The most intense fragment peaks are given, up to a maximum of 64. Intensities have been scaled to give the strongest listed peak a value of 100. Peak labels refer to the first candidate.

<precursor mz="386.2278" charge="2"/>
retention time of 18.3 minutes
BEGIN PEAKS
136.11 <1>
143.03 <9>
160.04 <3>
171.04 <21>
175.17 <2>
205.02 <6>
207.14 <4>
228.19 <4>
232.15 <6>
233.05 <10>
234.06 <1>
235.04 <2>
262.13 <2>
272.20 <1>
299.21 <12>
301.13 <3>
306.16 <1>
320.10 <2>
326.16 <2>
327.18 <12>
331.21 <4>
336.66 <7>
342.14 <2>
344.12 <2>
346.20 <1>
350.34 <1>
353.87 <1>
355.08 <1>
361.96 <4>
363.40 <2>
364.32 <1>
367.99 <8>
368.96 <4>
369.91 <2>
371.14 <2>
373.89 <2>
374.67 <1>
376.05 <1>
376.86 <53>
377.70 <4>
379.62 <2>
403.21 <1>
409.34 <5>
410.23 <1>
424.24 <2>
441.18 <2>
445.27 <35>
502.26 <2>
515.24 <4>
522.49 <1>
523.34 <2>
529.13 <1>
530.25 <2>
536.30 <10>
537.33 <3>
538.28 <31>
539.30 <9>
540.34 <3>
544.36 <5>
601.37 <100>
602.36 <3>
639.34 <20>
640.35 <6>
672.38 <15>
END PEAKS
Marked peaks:
y2 +GR 232.15
y3 +V 331.21
y4 +N 445.27
y5 +V 544.36
y6 +G 601.37
y7 +A 672.38
y7²⁺ 336.66
b2 +VA 171.04
b3 +G 228.19
b4 +V 327.18
b5 +N 441.18
b6 +V 540.34
b5-NH3 424.24
b6-NH3 523.34
a2 143.03
a4 299.21
precursor-H2O²⁺ 376.86
y6+i 602.36
Suggested sequence: VAGVNVGR
Certainty: firm
Mods: none; Molecular formula: C32H58N12O10; Monoisotopic mass: 770.4399 Da; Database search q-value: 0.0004; Residues the ladder does not order: G7-R8

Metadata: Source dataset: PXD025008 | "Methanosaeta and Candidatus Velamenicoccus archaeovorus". Recorded for this sample: run type: fraction series; organism: Methanosaeta and Candidatus Velamenicoccus archaeovorus (enrichment culture); material: cells; medium: methanogenic medium with limonene as carbon source; extract: 10 000 S pellet (10kS cells); fraction: gel slice 01. The proteins were cleaved with trypsin. Instrument: LTQ Orbitrap Velos (fragmentation by CID). The fragment scans are low resolution (about ±0.5 m/z).